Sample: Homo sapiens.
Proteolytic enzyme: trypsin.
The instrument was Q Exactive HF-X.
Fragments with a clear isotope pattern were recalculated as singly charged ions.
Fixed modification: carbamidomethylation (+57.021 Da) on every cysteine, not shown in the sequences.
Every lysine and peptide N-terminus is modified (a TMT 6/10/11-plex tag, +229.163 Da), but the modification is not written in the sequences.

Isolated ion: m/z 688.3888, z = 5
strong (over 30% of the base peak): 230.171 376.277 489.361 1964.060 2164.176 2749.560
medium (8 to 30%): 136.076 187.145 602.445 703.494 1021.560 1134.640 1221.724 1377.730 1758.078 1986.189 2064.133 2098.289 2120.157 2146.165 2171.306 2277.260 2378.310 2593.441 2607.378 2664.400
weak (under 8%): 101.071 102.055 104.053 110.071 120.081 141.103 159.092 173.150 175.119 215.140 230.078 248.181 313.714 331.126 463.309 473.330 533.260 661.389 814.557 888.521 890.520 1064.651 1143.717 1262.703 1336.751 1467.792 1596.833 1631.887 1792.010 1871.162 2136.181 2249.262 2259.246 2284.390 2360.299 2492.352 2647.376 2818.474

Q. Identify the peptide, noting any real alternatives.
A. {"GMDKMIQDGKGDVTITNDGATILK": "almost certain, 99%"}

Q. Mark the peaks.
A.
- Imm-Q, 101.071
- Imm-M, 104.053
- int TI-CO, 187.145
- int TI, 215.140
- int ND, 230.078
- tag ion, 230.171
- int TND, 331.126
- y1, 376.277
- y2, 489.361
- b3, 533.260
- y3, 602.445
- y4, 703.494
- b4, 890.520
- b5, 1021.560
- b6, 1134.640
- b7, 1262.703
- b8, 1377.730
- b10, 1792.010
- b12, 1964.060
- a14, 2136.181
- b14-H2O, 2146.165
- b14, 2164.176
- a15, 2249.262
- b15-H2O, 2259.246
- b15, 2277.260
- b16-H2O, 2360.299
- b16, 2378.310
- b17, 2492.352
- b18, 2607.378
- b19-NH3, 2647.376
- b19, 2664.400
- b21-H2O, 2818.474

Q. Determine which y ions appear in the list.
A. y1, y2, y3 and y4.

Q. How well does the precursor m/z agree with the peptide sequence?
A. Theoretical m/z 688.3889; mass error -0.1 ppm.

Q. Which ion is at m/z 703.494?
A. The ion y4 accounts for m/z 703.494: the last 4 residues (TILK), charge 1+.

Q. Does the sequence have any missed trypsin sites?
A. Cleavage did not occur after K4 and K10; the total is 2.